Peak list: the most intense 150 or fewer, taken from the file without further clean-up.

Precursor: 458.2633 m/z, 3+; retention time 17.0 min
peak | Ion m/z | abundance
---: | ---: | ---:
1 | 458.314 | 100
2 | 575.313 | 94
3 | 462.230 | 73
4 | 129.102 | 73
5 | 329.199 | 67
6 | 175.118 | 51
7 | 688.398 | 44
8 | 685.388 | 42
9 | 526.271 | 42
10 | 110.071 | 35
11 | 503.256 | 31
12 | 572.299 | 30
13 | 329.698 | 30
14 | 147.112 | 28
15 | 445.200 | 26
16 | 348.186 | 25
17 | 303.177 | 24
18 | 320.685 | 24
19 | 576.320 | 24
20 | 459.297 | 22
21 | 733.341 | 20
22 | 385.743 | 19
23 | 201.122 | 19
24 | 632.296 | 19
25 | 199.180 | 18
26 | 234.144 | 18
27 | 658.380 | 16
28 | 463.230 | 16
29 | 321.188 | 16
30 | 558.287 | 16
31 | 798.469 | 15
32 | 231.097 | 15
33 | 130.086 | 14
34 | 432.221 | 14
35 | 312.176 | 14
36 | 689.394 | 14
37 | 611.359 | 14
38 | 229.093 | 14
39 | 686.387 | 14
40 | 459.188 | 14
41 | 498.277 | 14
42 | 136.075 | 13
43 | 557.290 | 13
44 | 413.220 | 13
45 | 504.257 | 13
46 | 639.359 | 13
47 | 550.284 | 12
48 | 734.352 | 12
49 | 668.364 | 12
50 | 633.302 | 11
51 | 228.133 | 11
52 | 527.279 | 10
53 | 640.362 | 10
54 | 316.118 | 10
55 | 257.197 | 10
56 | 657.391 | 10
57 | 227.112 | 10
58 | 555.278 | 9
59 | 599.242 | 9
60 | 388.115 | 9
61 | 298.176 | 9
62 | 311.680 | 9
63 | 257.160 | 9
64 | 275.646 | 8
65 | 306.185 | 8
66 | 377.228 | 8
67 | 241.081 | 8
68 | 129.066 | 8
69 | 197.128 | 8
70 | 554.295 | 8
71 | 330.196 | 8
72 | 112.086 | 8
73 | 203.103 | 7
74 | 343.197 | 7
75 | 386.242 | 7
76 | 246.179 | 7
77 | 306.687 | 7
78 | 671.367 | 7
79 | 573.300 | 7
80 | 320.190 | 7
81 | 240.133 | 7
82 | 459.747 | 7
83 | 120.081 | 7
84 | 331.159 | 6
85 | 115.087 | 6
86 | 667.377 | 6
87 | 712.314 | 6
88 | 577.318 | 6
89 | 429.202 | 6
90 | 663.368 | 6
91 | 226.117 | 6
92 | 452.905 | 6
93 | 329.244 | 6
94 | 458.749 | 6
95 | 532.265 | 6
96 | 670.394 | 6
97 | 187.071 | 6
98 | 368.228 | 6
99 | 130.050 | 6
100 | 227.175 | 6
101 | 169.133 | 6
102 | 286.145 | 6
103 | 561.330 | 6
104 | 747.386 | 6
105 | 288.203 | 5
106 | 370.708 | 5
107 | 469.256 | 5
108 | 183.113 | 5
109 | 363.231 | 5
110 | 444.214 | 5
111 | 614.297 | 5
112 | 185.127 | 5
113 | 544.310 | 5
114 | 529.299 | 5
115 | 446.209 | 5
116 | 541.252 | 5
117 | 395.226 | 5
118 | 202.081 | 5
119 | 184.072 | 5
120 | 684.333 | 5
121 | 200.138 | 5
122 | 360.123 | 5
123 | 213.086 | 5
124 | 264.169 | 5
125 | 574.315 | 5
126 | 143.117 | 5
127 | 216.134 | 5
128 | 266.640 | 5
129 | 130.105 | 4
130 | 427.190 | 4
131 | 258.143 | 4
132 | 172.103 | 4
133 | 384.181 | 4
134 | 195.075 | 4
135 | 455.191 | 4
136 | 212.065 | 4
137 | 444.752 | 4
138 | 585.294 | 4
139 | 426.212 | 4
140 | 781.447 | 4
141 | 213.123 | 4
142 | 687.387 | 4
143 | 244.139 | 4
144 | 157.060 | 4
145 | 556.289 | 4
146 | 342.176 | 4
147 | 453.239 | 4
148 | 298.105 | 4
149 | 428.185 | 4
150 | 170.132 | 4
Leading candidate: KKEGEILINNSK, probability 99%
Elemental formula: C59H105N17O20
Theoretical neutral mass: 1371.7722 Da
Precursor mass error: -3.0 ppm
Intensity explained: 39%
Bonds covered: 8 of 11
Residues the ladder does not order: E3-E5
Fragment annotation: [(147.11, "y1"), (234.14, "y2"), (348.19, "y3"), (462.23, "y4"), (575.31, "y5"), (688.40, "y6"), (257.20, "b2"), (129.10, "b2^2"), (572.30, "b5"), (685.39, "b6"), (343.20, "b6^2"), (798.47, "b7"), (130.09, "y1-NH3"), (216.13, "y2-H2O"), (331.16, "y3-NH3"), (444.21, "y4-H2O"), (445.20, "y4-NH3"), (558.29, "y5-NH3"), (671.37, "y6-NH3"), (550.28, "y10-NH3^2"), (368.23, "b3-H2O"), (554.30, "b5-H2O"), (555.28, "b5-NH3"), (667.38, "b6-H2O"), (668.36, "b6-NH3"), (781.45, "b7-NH3"), (544.31, "a5"), (657.39, "a6"), (184.07, "int NS-H2O"), (187.07, "int EG"), (199.18, "int IL-CO"), (200.14, "int IN-CO"), (202.08, "int NS"), (227.18, "int IL"), (228.13, "int IN"), (229.09, "int NN"), (240.13, "int KE-H2O"), (258.14, "int KE"), (342.18, "int INN"), (463.23, "y4+i"), (573.30, "b5+i"), (576.32, "y5+i"), (577.32, "y5+2i"), (686.39, "b6+i"), (687.39, "b6+2i")]

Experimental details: Proteolytic enzyme: trypsin. Instrument: Orbitrap Exploris 480, HCD.